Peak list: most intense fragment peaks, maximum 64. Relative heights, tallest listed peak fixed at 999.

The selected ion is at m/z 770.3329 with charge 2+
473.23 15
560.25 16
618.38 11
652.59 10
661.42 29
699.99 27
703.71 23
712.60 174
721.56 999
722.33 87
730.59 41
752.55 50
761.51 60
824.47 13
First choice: AFSSRS[Phospho]YTSGPGSR
Confidence: speculative, 30%
Lower-ranked matches: AFS[Phospho]SRSYTSGPGSR [speculative, 25%]; AFSS[Phospho]RSYTSGPGSR [speculative, 25%]
Measured neutral mass: 1538.651 Da
Peak labels for the first candidate: [(473.23, "y5"), (618.38, "b6-H3PO4"), (721.56, "parent-H3PO4(2+)"), (761.51, "parent-H2O(2+)")]

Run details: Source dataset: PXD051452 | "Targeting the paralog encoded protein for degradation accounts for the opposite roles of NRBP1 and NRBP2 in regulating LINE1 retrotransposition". The sample was obtained from Homo sapiens. Conditions of this sample: strain: MCF-7; material: cells; extract: immunoprecipitate, in-gel trypsin digest. Enzyme: trypsin. Fragment m/z values are accurate only to about 0.5.